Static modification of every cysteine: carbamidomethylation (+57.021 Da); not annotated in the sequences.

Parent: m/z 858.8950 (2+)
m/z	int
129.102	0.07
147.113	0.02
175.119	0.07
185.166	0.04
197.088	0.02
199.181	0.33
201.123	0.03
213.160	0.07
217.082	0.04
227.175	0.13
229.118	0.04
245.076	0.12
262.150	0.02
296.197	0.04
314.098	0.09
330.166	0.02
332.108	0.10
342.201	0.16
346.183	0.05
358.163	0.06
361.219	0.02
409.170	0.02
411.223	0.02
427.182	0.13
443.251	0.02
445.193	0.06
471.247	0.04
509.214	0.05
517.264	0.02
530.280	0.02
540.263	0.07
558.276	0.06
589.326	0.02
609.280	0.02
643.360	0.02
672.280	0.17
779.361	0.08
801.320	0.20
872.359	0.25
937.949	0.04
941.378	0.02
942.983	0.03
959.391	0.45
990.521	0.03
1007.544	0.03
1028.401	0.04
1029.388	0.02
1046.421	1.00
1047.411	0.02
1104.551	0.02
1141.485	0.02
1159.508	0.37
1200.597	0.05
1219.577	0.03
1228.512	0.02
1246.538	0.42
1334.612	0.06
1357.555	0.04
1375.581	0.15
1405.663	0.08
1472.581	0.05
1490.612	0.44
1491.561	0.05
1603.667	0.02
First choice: LIDESLSSAEYM(+31.99)GNR, fairly high
Modified residues: dioxidation on M12; Formula: C70H113N19O29S; Mass error: +4.8 ppm; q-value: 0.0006; Species: Sordaria macrospora; Residues whose order the peaks leave open: G13-N14
Peak labels:
ion	m/z
y(1)	175.119
y(3)	346.183
y(4)	509.214
y(5)	672.280
y(6)	801.320
y(7)	872.359
y(8)	959.391
y(9)	1046.421
y(10)	1159.508
y(11)	1246.538
y(12)	1375.581
y(13)	1490.612
b(2)	227.175
b(3)	342.201
b(4)	471.247
b(5)	558.276
y(8)-H2O	941.378
y(9)-H2O	1028.401
y(9)-NH3	1029.388
y(10)-H2O	1141.485
y(11)-H2O	1228.512
y(12)-H2O	1357.555
y(13)-H2O	1472.581
b(5)-H2O	540.263
a(2)	199.181
a(4)	443.251
a(5)	530.280
int SL	201.123
int ES	217.082
int ID	229.118
int DE	245.076
int DES-H2O	314.098
int ESL	330.166
int DES	332.108
int IDE	358.163
int IDES	445.193

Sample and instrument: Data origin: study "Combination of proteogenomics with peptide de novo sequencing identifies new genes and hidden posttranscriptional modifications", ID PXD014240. The sample is from Sordaria macrospora. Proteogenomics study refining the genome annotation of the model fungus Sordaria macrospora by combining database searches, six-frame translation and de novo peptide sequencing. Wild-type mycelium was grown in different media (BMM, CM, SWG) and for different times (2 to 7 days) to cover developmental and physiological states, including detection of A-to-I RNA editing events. Sample details: strain: R19027 (wild type); genotype: wild type; genome: PRJNA391581; material: mycelium; time: 7 days; medium: BMM liquid medium; method: trypsin digestion, pH 8. Peptides were generated by digestion with trypsin.